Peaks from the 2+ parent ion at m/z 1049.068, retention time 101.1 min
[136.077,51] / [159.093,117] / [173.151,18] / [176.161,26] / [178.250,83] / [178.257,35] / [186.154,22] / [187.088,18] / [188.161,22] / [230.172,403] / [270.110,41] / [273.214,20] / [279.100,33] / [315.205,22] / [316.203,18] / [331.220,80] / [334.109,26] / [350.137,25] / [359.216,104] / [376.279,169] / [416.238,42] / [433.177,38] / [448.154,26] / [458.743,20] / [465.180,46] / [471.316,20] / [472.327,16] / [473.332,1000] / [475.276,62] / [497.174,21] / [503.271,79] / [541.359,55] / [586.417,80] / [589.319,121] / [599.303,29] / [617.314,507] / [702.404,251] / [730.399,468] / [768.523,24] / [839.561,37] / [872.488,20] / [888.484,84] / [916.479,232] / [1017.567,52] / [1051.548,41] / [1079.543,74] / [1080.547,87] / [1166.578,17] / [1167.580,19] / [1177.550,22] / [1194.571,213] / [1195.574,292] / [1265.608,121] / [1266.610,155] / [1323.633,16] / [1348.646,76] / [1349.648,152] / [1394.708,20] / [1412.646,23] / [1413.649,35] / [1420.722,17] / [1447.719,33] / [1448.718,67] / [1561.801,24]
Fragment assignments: 376.279: y1 +K(tmt), 473.332: y2 +P, 586.417: y3 +I, 359.216: b1 +(tmt)-E, 416.238: b2 +G, 503.271: b3 +S, 617.314: b4 +N, 730.399: b5 +I, 916.479: b6 +W, 1079.543: b7 +Y, 1194.571: b8 +D, 1265.608: b9 +A, 1412.646: b10 +M(ox), 768.523: y5-CH4SO, 839.561: y6-CH4SO, 599.303: b4-H2O, 1177.550: b8-NH3, 1348.646: b10-CH4SO, 1447.719: b11-CH4SO, 331.220: a1, 475.276: a3, 589.319: a4, 702.404: a5, 888.484: a6, 1051.548: a7, 1166.578: a8, 279.100: YD internal, 334.109: DAM(ox) internal, 350.137: YDA internal, 433.177: DAM(ox)V internal, 465.180: WYD internal, 497.174: YDAM(ox) internal, 136.077: imm. Y, 159.093: imm. W, 230.172: tag ion, 1080.547: b7 13C, 1167.580: a8 13C, 1195.574: b8 13C, 1266.610: b9 13C, 1413.649: b10 13C
Shortlist:
1) (tmt)-EGSNIWYDAM(ox)VIPK(tmt) (very high)
Theoretical neutral mass: 2096.1018 Da
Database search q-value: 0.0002
Measured neutral mass: 2096.121 Da
Stretches of unproven order: none

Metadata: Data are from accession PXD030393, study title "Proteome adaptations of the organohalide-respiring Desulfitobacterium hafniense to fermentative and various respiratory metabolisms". The specimen is from Desulfitobacterium hafniense DCB-2. The protease used was trypsin. Instrument used: Orbitrap Fusion Lumos. Fragmentation used: HCD.